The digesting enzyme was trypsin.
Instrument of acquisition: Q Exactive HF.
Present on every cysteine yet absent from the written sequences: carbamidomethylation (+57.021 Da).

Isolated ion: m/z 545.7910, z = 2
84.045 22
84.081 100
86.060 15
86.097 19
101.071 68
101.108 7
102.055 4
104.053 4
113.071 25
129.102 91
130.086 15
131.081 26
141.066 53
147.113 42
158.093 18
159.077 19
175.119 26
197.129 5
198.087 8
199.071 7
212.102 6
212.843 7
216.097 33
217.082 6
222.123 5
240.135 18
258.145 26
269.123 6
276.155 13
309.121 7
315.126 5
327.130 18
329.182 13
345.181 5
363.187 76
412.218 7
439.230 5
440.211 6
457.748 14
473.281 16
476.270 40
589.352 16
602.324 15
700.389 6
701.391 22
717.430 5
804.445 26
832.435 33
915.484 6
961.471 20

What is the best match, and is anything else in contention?
GTQSQLISEK
ID confidence: 0.99

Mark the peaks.
ion	m/z
immonium E-18	84.045
immonium K-17	84.081
immonium L/I	86.097
immonium Q	101.071
immonium K	101.108
immonium E	102.055
y1-18	129.102
y1-17	130.086
a2	131.081
b2-18	141.066
y1	147.113
b2	159.077
y2-18	258.145
b3-18	269.123
y2	276.155
int(SQL)	329.182
y3	363.187
y8-18^2	457.748
y4	476.270
y5	589.352
y6-17	700.389
y7	804.445
y8-17	915.484
Likely interfering peptide: KEMVEANLR (2+, m/z 545.29): y1 175.119, y4 473.281, y5 602.324, y6 701.391, y7 832.435, y8 961.471